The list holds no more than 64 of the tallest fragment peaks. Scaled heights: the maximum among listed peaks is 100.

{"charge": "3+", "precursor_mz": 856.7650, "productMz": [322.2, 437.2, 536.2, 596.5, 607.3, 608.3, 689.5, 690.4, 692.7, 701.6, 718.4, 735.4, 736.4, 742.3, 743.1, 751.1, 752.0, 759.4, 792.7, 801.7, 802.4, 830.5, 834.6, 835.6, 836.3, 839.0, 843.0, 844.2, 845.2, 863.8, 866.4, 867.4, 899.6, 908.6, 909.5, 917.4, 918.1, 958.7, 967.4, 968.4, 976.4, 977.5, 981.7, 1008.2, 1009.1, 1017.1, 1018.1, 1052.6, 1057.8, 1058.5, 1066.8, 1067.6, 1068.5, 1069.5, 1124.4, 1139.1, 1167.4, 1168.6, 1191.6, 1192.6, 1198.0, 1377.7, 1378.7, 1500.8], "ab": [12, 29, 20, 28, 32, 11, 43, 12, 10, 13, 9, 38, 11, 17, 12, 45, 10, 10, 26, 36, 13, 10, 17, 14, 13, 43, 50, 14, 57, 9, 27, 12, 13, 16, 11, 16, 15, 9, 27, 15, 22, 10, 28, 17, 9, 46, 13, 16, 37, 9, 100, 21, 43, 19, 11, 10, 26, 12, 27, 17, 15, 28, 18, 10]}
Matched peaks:
y2 +M[Oxidation]R: 322.2
y3 +D: 437.2
y4 +V: 536.2
y5 +A: 607.3
y6 +Q: 735.4
y7 +M: 866.4
y8 +T: 967.4
y9 +T: 1068.5
y10 +V: 1167.4
y12 +PI: 1377.7
y12 2+: 689.5
b9: 976.4
b11 +NT: 1191.6
b11 2+: 596.5
b13 2+ +PI: 701.6
b14 +V: 1500.8
b14 2+: 751.1
b15 2+ +T: 801.7
b17 2+ +TM: 917.4
b18 2+ +Q: 981.7
b19 2+ +A: 1017.1
b20 2+ +V: 1066.8
b21 2+ +D: 1124.4
b16-H2O 2+: 843.0
b17-H2O 2+: 908.6
b19-H2O 2+: 1008.2
b20-H2O 2+: 1057.8
y5 iso1: 608.3
y6 iso1: 736.4
y7 iso1: 867.4
y8 iso1: 968.4
b9 iso1: 977.5
y9 iso1: 1069.5
y10 iso1: 1168.6
b11 iso1: 1192.6
y12 iso1: 1378.7
Top candidate: ELHISDPAINTPIVTTMQAVDM[Oxidation]R (confidence 99%)
Modifications: oxidation on M22
Precursor error: +0.3 ppm
Share of listed intensity explained: 69%
Bonds covered: 11 of 22
Precursor neutral mass: 2567.273 Da

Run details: Species in the dataset: Bathymodiolus thermophilus and Bathymodiolus azoricus. Experimental condition: material: gill tissue. Protein digestion was performed with trypsin. Fragments were measured at unit resolution, so match them within 0.5 m/z.